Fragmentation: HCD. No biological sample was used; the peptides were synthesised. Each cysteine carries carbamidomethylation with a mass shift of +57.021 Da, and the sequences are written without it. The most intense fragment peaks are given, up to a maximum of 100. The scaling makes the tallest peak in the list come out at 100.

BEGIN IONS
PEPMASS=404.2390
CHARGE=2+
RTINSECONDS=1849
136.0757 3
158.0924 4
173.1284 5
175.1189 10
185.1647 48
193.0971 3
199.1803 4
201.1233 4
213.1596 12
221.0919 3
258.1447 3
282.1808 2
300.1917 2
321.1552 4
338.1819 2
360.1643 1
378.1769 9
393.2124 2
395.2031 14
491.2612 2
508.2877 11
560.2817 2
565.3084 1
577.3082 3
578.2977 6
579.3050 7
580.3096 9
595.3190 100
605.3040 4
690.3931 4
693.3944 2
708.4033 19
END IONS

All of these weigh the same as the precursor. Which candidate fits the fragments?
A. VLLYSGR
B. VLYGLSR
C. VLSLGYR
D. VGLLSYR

VLSLGYR, candidate C.

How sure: 99%
Peaks accounted for: imm(Y) 136.0757 | y1-NH3 158.0924 | internal LS-CO 173.1284 | y1 175.1189 | a2 185.1647 | internal GY-CO 193.0971 | internal LS 201.1233 | b2 213.1596 | internal GY 221.0919 | internal SLG 258.1447 | b3-H2O 282.1808 | b3 300.1917 | y2-NH3 321.1552 | y2 338.1819 | y3-NH3 378.1769 | y3 395.2031 | y4-NH3 491.2612 | y4 508.2877 | y5-H2O 577.3082 | y5-NH3 578.2977 | y5 595.3190 | y6-H2O 690.3931 | y6 708.4033